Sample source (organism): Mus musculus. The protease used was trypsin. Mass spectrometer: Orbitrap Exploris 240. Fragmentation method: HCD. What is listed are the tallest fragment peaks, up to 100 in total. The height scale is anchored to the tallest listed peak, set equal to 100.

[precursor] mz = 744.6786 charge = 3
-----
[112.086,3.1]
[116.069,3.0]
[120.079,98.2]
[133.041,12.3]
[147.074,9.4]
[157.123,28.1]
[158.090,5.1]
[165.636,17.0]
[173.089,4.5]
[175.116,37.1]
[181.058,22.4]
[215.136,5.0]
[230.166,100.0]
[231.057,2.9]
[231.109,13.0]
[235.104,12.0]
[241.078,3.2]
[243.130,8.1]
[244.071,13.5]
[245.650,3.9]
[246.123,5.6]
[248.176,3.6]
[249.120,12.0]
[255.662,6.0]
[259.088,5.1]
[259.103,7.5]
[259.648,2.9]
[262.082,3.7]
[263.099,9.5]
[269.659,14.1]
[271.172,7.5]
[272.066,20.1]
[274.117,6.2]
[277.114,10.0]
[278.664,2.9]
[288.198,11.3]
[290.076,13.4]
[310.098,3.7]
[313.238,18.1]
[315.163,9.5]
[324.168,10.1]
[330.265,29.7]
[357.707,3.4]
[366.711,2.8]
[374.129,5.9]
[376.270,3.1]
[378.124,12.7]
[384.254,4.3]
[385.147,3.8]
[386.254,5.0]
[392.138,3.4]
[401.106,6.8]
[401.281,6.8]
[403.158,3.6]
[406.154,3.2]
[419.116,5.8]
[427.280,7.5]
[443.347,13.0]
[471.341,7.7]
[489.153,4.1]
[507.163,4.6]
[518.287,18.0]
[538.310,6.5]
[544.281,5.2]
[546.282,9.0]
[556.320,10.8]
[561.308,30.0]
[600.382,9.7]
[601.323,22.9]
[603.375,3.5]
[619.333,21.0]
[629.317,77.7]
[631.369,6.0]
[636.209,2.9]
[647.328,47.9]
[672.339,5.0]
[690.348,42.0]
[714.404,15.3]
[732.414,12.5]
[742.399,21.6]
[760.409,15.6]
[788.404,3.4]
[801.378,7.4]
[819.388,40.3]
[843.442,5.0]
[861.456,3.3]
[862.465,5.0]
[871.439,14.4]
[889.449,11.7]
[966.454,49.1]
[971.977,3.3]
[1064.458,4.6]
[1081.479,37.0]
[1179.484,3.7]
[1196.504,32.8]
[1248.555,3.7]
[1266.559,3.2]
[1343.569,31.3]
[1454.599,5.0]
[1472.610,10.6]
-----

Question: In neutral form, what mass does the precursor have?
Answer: 2231.014 Da. Working: subtract the proton mass 1.00728 from the m/z, then multiply by 3.

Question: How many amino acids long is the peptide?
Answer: Its length is 15 residues.

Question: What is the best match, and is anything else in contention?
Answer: EC(cam)K(tmt)IEFDDFEEC(cam)LLR - 99%

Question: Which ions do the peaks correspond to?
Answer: imm R-NH3 112.086, imm F 120.079, imm C(cam) 133.041, y1-NH3+ 158.090, y1+ 175.116, internal IE-CO 215.136, tag ion 230.166, internal DD 231.057, internal FD-CO 235.104, internal EE-H2O 241.078, internal IE 243.130, internal C(cam)L-CO 246.123, internal EF-CO 249.120, internal EE 259.088, internal EF-H2O 259.103, a2+ 262.082, internal FD 263.099, y2-NH3+ 271.172, b2-H2O+ 272.066, internal C(cam)L 274.117, internal EF 277.114, y2+ 288.198, b2+ 290.076, b3-H2O++ 315.163, b3++ 324.168, internal EFD-H2O 374.129, internal FDD 378.124, y3-NH3+ 384.254, internal EC(cam)L-H2O 385.147, internal EFD 392.138, internal EEC(cam)-H2O 401.106, y3+ 401.281, internal EC(cam)L 403.158, internal FEE 406.154, internal EEC(cam) 419.116, internal K(tmt)I-CO 443.347, internal K(tmt)I 471.341, internal EFDD 507.163, internal C(cam)K(tmt) 518.287, y4-NH3+ 544.281, y4+ 561.308, internal K(tmt)IE 600.382, a3+ 619.333, b3-H2O+ 629.317, internal C(cam)K(tmt)I 631.369, b3+ 647.328, y5-H2O+ 672.339, y5+ 690.348, a4+ 732.414, b4-H2O+ 742.399, b4+ 760.409, y6-H2O+ 801.378, y6+ 819.388, a5+ 861.456, b5-H2O+ 871.439, b5+ 889.449, y7+ 966.454, y13++ 971.977, y8-NH3+ 1064.458, y8+ 1081.479, y9-NH3+ 1179.484, y9+ 1196.504, b8-H2O+ 1248.555, b8+ 1266.559, y10+ 1343.569, y11-H2O+ 1454.599, y11+ 1472.610

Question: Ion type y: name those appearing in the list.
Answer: y1, y2, y3, y4, y5, y6, y7, y8, y9, y10, y11 and y13.

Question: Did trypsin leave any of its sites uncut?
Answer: Missed cleavages: 1; C-terminal to K3.

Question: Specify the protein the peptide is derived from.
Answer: NADH dehydrogenase [ubiquinone] iron-sulfur protein 5 (Ndufs5, Q99LY9), residues 55 to 69.